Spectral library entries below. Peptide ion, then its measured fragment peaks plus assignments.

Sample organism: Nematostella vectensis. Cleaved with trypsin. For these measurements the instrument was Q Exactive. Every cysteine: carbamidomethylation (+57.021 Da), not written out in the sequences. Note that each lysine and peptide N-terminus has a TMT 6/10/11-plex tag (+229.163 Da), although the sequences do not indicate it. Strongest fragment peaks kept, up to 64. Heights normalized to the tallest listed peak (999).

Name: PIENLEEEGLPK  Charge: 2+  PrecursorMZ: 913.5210
102.055 22 imm(E)
110.071 16
120.081 12
140.047 18
152.070 11
158.136 32
175.118 22
176.159 99
188.159 61
229.166 12
230.170 576 intact tag
248.180 12
259.092 10 int. EE
298.175 12
316.199 59
376.275 76 y1
412.311 123 a2
440.306 142 b2
472.324 27
473.327 999 y2
536.318 25
541.354 41 a3
569.348 190 b3
586.374 12
586.412 40 y3
607.303 11
643.432 151 y4
655.397 21 a4
683.391 178 b4
690.307 33
754.462 15 y5-H2O
768.480 49 a5
772.475 65 y5
796.474 109 b5
816.390 19
883.508 17 y6-H2O
897.523 25 a6
901.517 71 y6
925.517 146 b6
1010.528 12
1012.547 15 y7-H2O
1026.567 25 a7
1030.560 66 y7
1054.560 134 b7
1143.641 50 y8
1155.608 25 a8
1183.602 139 b8
1196.573 17
1222.621 14 b9-H2O
1223.598 14 b9-NH3
1240.624 280 b9
1257.683 58 y9
1325.712 108 a10
1335.690 11 b10-H2O
1353.707 250 b10
1368.727 11 y10-H2O
1386.729 39 y10
1468.769 11
1499.817 14 y11
1596.865 52
1650.888 43
1667.903 51
1668.901 267
1808.019 96
Estimated confidence: very high, 99%

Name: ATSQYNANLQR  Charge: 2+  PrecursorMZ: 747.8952
101.071 69 imm(Q)
110.071 55
112.087 113 imm(R-NH3)
136.075 89 imm(Y)
138.054 56
140.047 617
150.054 53
158.092 63 y1-NH3
164.047 45
168.065 109
171.076 67
175.119 495 y1
176.159 153
188.160 106
200.139 45
230.169 815 intact tag
242.149 43
248.179 69
266.078 215
268.140 54
273.211 173 a1
278.112 45
284.088 98
286.149 116 y2-NH3
289.093 49
301.206 217 b1
303.176 56 y2
307.104 66
329.237 42
338.090 42
345.195 63
358.228 148
369.209 59
371.144 59
374.257 51 a2
376.274 48
402.254 109 b2
471.310 41
546.353 56
554.278 47
582.277 46
611.304 126
617.343 162 b4
634.251 41
640.024 47
650.460 57
716.376 41
726.381 98
730.352 70
745.379 44
780.407 140 b5
878.444 57 y7
894.448 64 b6
965.489 100 b7
1079.521 77 b8
1094.537 112
1193.604 77
1194.575 53 y10
1195.584 203
1266.627 114
1320.638 114
1337.653 328
1338.656 999
1477.773 149
Estimated confidence: very high, 99%